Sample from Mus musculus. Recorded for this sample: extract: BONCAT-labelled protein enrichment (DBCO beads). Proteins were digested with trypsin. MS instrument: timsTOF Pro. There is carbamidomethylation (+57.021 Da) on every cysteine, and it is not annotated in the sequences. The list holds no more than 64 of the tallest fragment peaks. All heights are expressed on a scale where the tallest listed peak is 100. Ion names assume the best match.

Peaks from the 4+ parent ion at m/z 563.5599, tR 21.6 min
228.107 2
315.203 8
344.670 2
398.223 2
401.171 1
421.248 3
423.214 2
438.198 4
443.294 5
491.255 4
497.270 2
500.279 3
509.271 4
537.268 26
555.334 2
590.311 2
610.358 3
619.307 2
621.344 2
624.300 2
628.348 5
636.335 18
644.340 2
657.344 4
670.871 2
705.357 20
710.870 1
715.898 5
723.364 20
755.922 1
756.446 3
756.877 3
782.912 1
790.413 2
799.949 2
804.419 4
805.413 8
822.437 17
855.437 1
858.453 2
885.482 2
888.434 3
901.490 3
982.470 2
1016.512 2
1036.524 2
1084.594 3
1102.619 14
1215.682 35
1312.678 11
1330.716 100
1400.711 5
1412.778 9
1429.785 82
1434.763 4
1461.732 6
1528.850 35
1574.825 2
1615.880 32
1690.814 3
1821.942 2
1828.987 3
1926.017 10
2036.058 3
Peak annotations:
- y(3), 315.203
- y(4), 443.294
- int. PNVSV, 497.270
- a(5), 509.271
- b(5), 537.268
- b(6)-NH3, 619.307
- b(6), 636.335
- y(11)-NH3++, 657.344
- b(7)-H2O, 705.357
- b(7), 723.364
- y(13)-H2O++, 755.922
- b(8)-H2O, 804.419
- b(8)-NH3, 805.413
- b(8), 822.437
- b(10), 1036.524
- y(9)-H2O, 1084.594
- y(9), 1102.619
- y(10), 1215.682
- y(11)-H2O, 1312.678
- y(11), 1330.716
- y(12)-NH3, 1412.778
- y(12), 1429.785
- y(13), 1528.850
- y(14), 1615.880
- y(16), 1828.987
- y(17), 1926.017
Best match: [Formyl]-VPTPNVSVVDLTCRLEKPAK (more likely than not, 80%)